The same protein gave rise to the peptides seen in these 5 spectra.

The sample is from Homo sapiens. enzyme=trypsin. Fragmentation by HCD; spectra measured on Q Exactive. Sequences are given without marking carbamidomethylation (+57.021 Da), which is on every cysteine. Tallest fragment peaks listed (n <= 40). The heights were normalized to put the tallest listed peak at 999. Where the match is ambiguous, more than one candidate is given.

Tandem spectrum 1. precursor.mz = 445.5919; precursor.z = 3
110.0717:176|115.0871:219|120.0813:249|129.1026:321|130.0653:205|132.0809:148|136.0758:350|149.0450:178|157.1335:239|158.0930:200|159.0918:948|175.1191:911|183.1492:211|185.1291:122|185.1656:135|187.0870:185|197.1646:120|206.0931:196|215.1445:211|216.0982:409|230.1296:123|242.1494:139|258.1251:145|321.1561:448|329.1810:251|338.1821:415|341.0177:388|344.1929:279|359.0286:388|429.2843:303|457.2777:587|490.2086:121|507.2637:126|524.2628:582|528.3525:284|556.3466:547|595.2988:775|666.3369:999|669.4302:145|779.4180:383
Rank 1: KSQIVIAAWYR
Match probability: 99%
Fragment assignments: 136.0758 is imm Y, 157.1335 is internal IA-CO, 158.0930 is y1-NH3+, 159.0918 is imm W, 175.1191 is y1+, 185.1291 is internal IA, 216.0982 is internal SQ, 230.1296 is internal AW-CO, 242.1494 is internal QI, 258.1251 is internal AW, 321.1561 is y2-NH3+, 329.1810 is internal SQI, 338.1821 is y2+, 344.1929 is b3+, 429.2843 is a4+, 457.2777 is b4+, 524.2628 is y3+, 528.3525 is a5+, 556.3466 is b5+, 595.2988 is y4+, 666.3369 is y5+, 669.4302 is b6+, 779.4180 is y6+

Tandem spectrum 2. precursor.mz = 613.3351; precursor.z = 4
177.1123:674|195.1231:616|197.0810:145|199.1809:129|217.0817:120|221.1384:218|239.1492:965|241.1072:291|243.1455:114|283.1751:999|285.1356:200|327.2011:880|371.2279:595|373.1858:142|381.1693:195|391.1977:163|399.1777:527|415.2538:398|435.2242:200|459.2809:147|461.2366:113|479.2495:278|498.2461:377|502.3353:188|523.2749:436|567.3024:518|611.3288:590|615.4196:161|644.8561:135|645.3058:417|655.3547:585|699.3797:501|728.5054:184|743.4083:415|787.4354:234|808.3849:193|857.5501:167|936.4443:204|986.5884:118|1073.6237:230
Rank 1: NFHVFYQLLSGASEELLNKLK
Match probability: 99%
Fragment assignments: 371.2279 is internal LLSG, 381.1693 is b3-H2O+, 399.1777 is b3+, 498.2461 is b4+, 502.3353 is y4+, 615.4196 is y5+, 644.8561 is y12++, 645.3058 is b5+, 728.5054 is y6+, 808.3849 is b6+, 857.5501 is y7+, 936.4443 is b7+, 986.5884 is y8+, 1073.6237 is y9+

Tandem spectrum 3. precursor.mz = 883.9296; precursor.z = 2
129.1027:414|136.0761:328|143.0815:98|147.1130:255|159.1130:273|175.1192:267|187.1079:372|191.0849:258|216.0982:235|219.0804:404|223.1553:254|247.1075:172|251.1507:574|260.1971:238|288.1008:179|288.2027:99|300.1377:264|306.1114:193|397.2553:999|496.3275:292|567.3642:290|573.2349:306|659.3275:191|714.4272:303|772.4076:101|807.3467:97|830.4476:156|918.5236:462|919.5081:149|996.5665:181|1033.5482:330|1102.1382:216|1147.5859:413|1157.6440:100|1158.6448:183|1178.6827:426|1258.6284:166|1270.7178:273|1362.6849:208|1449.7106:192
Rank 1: VSMSSQNDGFFAVHLK
Match probability: 99%
Fragment assignments: 129.1027 is y1-H2O+, 147.1130 is y1+, 159.1130 is a2+, 187.1079 is b2+, 191.0849 is internal SM-CO, 216.0982 is internal SQ, 219.0804 is internal SM, 223.1553 is internal HL-CO, 251.1507 is internal HL, 260.1971 is y2+, 288.1008 is internal SMS-H2O, 300.1377 is b3-H2O+, 306.1114 is internal SMS, 397.2553 is y3+, 496.3275 is y4+, 567.3642 is y5+, 714.4272 is y6+, 918.5236 is y8+, 1033.5482 is y9+, 1147.5859 is y10+, 1258.6284 is y11-NH3+, 1362.6849 is y12+, 1449.7106 is y13+

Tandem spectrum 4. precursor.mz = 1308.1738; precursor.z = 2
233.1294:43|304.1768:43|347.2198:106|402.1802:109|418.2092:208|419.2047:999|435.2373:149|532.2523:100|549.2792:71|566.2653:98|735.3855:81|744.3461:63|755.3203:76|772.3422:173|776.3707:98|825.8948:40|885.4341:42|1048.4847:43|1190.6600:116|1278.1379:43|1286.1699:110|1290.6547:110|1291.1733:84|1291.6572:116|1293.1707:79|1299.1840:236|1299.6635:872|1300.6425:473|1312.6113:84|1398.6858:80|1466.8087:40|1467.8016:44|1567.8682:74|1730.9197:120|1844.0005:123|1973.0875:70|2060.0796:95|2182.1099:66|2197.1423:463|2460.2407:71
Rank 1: RFDHSEIYTYIGSVVISVNPYR
Match probability: 99%
Fragment assignments: 304.1768 is b2+, 402.1802 is b3-NH3+, 418.2092 is y3-NH3+, 419.2047 is b3+, 435.2373 is y3+, 532.2523 is y4-NH3+, 549.2792 is y4+, 735.3855 is y6+, 744.3461 is a6+, 755.3203 is b6-NH3+, 772.3422 is b6+, 776.3707 is b13-H2O++, 825.8948 is b14-H2O++, 885.4341 is b7+, 1048.4847 is b8+, 1190.6600 is y11+, 1299.1840 is p-H2O++, 1299.6635 is p-NH3++, 1312.6113 is b10+, 1466.8087 is y13+, 1467.8016 is y13+ 13C, 1567.8682 is y14+, 1730.9197 is y15+, 1844.0005 is y16+, 2060.0796 is y18+, 2197.1423 is y19+

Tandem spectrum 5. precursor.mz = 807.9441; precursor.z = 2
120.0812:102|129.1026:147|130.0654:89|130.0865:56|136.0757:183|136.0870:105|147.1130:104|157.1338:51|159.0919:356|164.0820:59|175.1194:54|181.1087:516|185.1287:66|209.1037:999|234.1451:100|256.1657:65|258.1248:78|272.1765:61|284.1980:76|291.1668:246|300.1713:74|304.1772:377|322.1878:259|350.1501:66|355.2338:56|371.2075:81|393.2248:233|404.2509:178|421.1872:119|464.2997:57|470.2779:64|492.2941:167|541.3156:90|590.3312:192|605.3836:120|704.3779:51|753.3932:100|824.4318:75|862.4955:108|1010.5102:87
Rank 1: HAIAVIWAYWLGSK
Match probability: 99%
Fragment assignments: 129.1026 is y1-H2O+, 130.0865 is y1-NH3+, 136.0757 is imm Y, 147.1130 is y1+, 157.1338 is internal AI-CO, 159.0919 is imm W, 181.1087 is a2+, 185.1287 is internal AI, 209.1037 is b2+, 234.1451 is y2+, 256.1657 is internal AIA, 258.1248 is internal WA, 272.1765 is internal IW-CO, 284.1980 is internal IAV, 291.1668 is y3+, 300.1713 is internal IW, 304.1772 is b3-H2O+, 322.1878 is b3+, 350.1501 is internal YW, 355.2338 is internal AIAV, 371.2075 is internal IWA, 393.2248 is b4+, 404.2509 is y4+, 421.1872 is internal WAY, 464.2997 is a5+, 470.2779 is internal AVIW, 492.2941 is b5+, 590.3312 is y5+, 605.3836 is b6+, 753.3932 is y6+, 824.4318 is y7+, 862.4955 is b8+, 1010.5102 is y8+

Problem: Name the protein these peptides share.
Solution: Unconventional myosin-Ib (MYO1B, O43795).

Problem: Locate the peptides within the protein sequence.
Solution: RFDHSEIYTYIGSVVISVNPYR (38-59), NFHVFYQLLSGASEELLNKLK (204-224), KSQIVIAAWYR (729-739), HAIAVIWAYWLGSK (810-823), VSMSSQNDGFFAVHLK (1037-1052).

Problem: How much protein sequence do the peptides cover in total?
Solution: 7%, that is 84 of 1136 residues.